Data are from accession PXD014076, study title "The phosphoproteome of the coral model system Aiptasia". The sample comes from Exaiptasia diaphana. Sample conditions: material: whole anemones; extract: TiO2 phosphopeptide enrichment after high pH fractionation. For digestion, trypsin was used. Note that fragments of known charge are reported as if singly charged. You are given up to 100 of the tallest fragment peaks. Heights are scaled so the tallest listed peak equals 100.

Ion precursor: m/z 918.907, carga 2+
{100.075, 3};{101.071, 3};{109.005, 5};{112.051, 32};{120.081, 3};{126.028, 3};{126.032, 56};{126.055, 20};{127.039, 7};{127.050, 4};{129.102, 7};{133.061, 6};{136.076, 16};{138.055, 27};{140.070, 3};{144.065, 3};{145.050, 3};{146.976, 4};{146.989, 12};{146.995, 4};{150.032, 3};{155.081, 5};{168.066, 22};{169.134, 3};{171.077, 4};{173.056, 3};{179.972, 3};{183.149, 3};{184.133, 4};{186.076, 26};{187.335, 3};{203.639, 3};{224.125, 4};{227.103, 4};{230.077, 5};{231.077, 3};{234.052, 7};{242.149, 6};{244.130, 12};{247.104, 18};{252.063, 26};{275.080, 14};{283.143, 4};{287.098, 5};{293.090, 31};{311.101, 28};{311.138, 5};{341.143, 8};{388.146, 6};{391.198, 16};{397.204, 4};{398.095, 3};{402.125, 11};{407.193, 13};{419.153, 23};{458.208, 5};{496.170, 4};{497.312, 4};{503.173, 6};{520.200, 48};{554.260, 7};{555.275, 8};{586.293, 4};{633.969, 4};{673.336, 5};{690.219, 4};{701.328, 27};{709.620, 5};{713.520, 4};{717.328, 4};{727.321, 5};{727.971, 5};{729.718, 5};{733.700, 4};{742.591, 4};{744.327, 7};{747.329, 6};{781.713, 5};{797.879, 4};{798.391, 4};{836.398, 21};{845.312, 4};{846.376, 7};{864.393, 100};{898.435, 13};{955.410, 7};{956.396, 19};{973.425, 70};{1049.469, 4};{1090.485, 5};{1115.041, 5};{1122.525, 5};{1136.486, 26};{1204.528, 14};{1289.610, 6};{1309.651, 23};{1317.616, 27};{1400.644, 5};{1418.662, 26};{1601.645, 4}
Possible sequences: {"KDFYFYPENITN[+0.9840]GNN": "95%"}
Elemental formula: C84H113N19O28 | Intensity explained: 52% | Bonds covered: 11 of 14 | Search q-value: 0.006
Fragment assignments: 133.061 (y1+), 247.104 (y2+), 419.153 (y4+), 520.200 (y5+), 747.329 (y7+), 973.425 (y9+), 1136.486 (y10+), 244.130 (b2+), 391.198 (b3+), 554.260 (b4+), 701.328 (b5+), 864.393 (b6+), 1090.485 (b8+), 1204.528 (b9+), 1317.616 (b10+), 1418.662 (b11+), 230.077 (y2-NH3+), 287.098 (y3-NH3+), 402.125 (y4-NH3+), 503.173 (y5-NH3+), 955.410 (y9-H2O+), 956.396 (y9-NH3+), 227.103 (b2-NH3+), 846.376 (b6-H2O+), 1400.644 (b11-H2O+), 673.336 (a5+), 836.398 (a6+), 1289.610 (a10+), 173.056 (internal-N[+0.9840]G), 283.143 (internal-FY-CO), 311.138 (internal-FY), 341.143 (internal-PEN), 388.146 (internal-TN[+0.9840]GN), 458.208 (internal-FYF), 555.275 (internal-PENIT), 120.081 (immonium F), 136.076 (immonium Y)